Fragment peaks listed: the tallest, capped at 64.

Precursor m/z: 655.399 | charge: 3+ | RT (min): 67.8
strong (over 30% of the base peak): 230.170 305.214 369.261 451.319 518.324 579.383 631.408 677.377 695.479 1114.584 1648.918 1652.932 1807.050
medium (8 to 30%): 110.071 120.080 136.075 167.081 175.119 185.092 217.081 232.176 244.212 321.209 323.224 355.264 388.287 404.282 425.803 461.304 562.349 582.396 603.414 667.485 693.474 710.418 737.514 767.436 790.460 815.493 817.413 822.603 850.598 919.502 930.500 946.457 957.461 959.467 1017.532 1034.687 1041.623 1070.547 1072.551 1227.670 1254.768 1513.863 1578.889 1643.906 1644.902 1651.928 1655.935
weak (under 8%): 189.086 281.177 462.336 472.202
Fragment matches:
ion	m/z
y1	451.319
y2	579.383
y3	710.418
y4	767.436
y5	930.500
y6	1017.532
y7	1114.584
y8	1227.670
b1	737.514
b1++	369.261
b2	850.598
b2++	425.803
b4	1034.687
b6	1254.768
b8	1513.863
y2-NH3	562.349
a2	822.603
imm. Y	136.075
whole tag	305.214
Assignment: [+304.2071]-K[+304.2071]LPSYGMQK[+304.2071], very strong, 99%
Modified residues: a TMTpro tag on the N-terminus, a TMTpro tag on K1 and a TMTpro tag on K9
Chemical formula: C71[13C]21H153N15[15N]6O22S
Matched intensity: 34%
Bonds covered: 8 of 8
Protein match: ATP-dependent DNA/RNA helicase DHX36 (Dhx36, Q8VHK9)
Measured neutral mass: 1963.175 Da

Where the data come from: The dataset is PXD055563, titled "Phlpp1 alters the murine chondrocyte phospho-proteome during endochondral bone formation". The biological material was derived from Mus musculus. Proteins were digested with trypsin. Recorded on Orbitrap Fusion Lumos.